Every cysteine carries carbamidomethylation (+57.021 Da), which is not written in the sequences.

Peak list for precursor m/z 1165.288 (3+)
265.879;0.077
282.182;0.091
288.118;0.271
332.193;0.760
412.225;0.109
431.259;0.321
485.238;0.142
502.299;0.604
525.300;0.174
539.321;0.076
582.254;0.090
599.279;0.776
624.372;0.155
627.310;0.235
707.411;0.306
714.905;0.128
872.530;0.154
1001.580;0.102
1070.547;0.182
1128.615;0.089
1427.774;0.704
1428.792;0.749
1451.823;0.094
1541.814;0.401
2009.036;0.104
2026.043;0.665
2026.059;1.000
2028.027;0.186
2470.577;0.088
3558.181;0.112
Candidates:
  ITNTGSAPATGVVVTVPGSSGVNPTTQQASLVAVGQK (90%)
Share of listed intensity explained: 56%
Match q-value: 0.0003
Organism: Nitrososphaera viennensis
Neutral mass: 3492.842 Da
Peak labels:
* 332.19 = y3
* 412.23 = b4-H2O
* 431.26 = y4
* 485.24 = internal PGSSGV
* 502.30 = y5
* 525.30 = internal PATGVV
* 627.31 = b7-H2O
* 872.53 = y9
* 1070.55 = b12
* 1128.62 = y11
* 1427.77 = y14
* 1541.81 = y15
* 2009.04 = y21-NH3
* 2026.06 = y21

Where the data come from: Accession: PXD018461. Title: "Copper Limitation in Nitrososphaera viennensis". The sample was taken from Nitrososphaera viennensis EN76. The sample: strain: EN76; material: cells; treatment: copper limitation (TETA chelator); time: 13 days; extract: TRIzol protein extract. Digestion was done with trypsin. Recorded on Q Exactive Plus. The peak lists were processed by MaxQuant, which moves fragments of known charge to their 1+ m/z.